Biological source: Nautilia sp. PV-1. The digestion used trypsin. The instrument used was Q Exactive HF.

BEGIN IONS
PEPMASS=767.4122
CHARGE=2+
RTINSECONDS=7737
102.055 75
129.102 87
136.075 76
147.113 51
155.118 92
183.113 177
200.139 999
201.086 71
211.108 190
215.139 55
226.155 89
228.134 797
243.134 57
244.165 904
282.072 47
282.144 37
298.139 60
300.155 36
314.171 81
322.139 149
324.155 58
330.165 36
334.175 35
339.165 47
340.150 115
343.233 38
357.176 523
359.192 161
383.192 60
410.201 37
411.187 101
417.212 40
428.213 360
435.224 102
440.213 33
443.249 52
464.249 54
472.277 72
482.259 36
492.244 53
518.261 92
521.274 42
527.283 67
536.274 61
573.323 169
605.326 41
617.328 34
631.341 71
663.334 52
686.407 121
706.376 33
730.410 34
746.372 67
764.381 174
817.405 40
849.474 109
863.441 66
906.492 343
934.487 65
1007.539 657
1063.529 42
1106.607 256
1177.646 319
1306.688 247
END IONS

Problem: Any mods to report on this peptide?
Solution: No, nothing to report.

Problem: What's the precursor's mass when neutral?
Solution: Result 1532.810 Da; calc: (m/z − 1.00728) × 2.

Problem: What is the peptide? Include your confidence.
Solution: NLEAVTGYLTIDPK, 0.99

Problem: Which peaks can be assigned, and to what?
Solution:
a2	200.139
y2	244.165
b2	228.134
y9	1007.539
b3	357.176
b4	428.213
y8	906.492
y11	1177.646
y10	1106.607
y12	1306.688
b2-NH3	211.108
y5	573.323
y3	359.192
internal TGY	322.139
y6	686.407
b3-NH3	340.150
y7	849.474
internal TGYL	435.224
b4-NH3	411.187
y2-H2O	226.155
y1-H2O	129.102
internal LEA	314.171
Y immonium	136.075
E immonium	102.055
y4	472.277
internal EA	201.086
b5	527.283
internal LE	243.134
internal LT	215.139
internal LTID	443.249
y1	147.113
b3-H2O	339.165
b4-H2O	410.201
internal EAV-H2O	282.144
internal EAV	300.155
internal TID	330.165
internal GYL	334.175

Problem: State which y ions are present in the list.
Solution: y1, y2, y3, y4, y5, y6, y7, y8, y9, y10, y11 and y12.

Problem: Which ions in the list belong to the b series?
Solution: b2, b3, b4 and b5.